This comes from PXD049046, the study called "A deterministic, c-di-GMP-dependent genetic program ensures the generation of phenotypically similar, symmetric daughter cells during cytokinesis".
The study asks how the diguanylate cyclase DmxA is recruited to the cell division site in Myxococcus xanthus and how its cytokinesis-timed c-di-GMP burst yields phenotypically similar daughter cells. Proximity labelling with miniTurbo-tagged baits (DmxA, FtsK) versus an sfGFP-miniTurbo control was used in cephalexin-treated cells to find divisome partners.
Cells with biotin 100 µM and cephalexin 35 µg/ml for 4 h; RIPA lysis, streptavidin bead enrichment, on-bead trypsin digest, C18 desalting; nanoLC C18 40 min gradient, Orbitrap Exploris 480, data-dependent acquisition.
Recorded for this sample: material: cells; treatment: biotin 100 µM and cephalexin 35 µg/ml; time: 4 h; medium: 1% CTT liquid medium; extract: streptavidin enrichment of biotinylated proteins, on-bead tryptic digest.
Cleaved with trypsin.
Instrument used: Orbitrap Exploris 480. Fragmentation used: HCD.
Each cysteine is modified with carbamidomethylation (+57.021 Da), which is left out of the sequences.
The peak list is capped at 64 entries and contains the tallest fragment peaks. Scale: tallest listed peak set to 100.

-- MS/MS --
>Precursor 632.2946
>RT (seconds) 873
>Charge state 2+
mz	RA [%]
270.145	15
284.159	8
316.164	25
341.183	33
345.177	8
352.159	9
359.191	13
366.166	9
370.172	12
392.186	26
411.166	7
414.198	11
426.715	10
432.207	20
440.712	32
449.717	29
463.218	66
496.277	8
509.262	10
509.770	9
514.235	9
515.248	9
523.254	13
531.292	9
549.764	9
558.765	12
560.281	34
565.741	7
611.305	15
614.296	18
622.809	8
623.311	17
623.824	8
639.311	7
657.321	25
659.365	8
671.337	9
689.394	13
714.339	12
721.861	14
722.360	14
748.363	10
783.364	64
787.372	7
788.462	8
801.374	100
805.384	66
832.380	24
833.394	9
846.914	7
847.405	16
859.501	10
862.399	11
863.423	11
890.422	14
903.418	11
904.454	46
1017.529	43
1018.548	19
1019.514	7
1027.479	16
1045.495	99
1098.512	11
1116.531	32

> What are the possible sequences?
{"KTDSPGAGSPFAE": "confident"}

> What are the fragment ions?
316.164: int. PFA
345.177: b3+
366.166: y3+
370.172: int. PGAGS
392.186: b9-H2O++
414.198: b4-H2O+
432.207: b4+
440.712: b10-H2O++
449.717: b10++
463.218: y4+
523.254: b11++
549.764: b12-H2O++
558.765: b12++
639.311: b7-H2O+
657.321: b7+
714.339: b8+
783.364: b9-H2O+
801.374: b9+
832.380: y9+
1027.479: b11-H2O+
1045.495: b11+
1098.512: b12-H2O+
1116.531: b12+